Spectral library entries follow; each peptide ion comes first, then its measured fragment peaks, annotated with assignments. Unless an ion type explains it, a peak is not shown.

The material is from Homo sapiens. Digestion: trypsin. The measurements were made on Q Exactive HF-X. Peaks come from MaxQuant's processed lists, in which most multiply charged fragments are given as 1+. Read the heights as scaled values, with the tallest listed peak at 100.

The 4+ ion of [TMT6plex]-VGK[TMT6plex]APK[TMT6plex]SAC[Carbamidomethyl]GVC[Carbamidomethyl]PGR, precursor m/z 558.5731
moz=112.087, rel_int=13, annotation=imm. R-NH3
moz=133.043, rel_int=15, annotation=imm. C(cam)
moz=158.093, rel_int=18, annotation=y1-NH3
moz=175.119, rel_int=81, annotation=y1
moz=230.171, rel_int=100, annotation=cleaved tag
moz=301.244, rel_int=15, annotation=a1
moz=312.167, rel_int=32, annotation=y3-NH3
moz=329.194, rel_int=21, annotation=y3
moz=329.239, rel_int=18, annotation=b1
moz=386.260, rel_int=6, annotation=b2
moz=489.225, rel_int=13, annotation=y4
moz=645.316, rel_int=16, annotation=y6
moz=715.524, rel_int=8, annotation=a3
moz=743.520, rel_int=14, annotation=b3
moz=786.562, rel_int=14, annotation=a4
moz=805.346, rel_int=15, annotation=y7
moz=814.557, rel_int=20, annotation=b4
moz=876.383, rel_int=6, annotation=y8
moz=963.415, rel_int=7, annotation=y9
moz=1268.870, rel_int=10, annotation=b6
moz=1327.905, rel_int=10, annotation=a7
moz=1355.902, rel_int=6, annotation=b7
moz=1398.943, rel_int=12, annotation=a8
moz=1417.728, rel_int=24, annotation=y11
moz=1426.941, rel_int=12, annotation=b8
moz=1558.974, rel_int=16, annotation=a9
moz=1586.968, rel_int=23, annotation=b9
moz=1643.991, rel_int=60, annotation=b10
moz=1715.064, rel_int=6, annotation=a11
moz=1743.060, rel_int=45, annotation=b11
Conf.: good, 95%